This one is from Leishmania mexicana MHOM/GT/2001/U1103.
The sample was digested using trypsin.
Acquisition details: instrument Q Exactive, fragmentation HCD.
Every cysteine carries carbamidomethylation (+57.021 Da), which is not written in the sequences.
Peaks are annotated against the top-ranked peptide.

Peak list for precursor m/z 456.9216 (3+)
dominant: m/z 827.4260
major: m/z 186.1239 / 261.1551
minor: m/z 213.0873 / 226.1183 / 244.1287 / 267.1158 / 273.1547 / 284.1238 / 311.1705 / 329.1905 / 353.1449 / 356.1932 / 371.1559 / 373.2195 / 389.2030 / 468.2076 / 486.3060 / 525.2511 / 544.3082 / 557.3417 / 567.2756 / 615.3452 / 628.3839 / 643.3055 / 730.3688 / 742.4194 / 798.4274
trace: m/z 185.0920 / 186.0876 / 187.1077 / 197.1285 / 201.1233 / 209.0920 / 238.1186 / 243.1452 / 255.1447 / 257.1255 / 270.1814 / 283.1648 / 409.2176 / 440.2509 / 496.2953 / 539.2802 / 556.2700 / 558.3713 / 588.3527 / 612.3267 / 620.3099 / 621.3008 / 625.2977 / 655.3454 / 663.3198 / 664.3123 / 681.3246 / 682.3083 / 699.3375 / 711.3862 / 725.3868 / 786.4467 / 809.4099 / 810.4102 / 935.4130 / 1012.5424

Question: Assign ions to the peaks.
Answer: 261.1551 y2 +NK, 544.3082 y5 +SPV, 615.3452 y6 +A, 730.3688 y7 +D, 827.4260 y8 +P, 1012.5424 y10 +GK, 270.1814 b3 +GIV, 243.1452 y2-H2O, 244.1287 y2-NH3, 440.2509 y4-NH3, 809.4099 y8-H2O, 255.1447 int(SGK-H2O), 273.1547 int(SGK), 284.1238 int(PDA), 311.1705 int(PVN), 371.1559 int(PDAS), 468.2076 int(PDASP), 567.2756 int(PDASPV), 810.4102 y8-H2O iso1

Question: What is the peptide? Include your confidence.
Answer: GIVSGKPDASPVNK (99%)

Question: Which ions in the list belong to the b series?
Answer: b3.

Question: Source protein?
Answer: (d)CMP kinase (LMXM_25_2020, E9AXT4), residues 63 to 76.

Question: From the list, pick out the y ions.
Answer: y2, y5, y6, y7, y8 and y10.

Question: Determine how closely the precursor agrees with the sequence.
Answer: Theory gives m/z 456.9209; the error is then +1.5 ppm.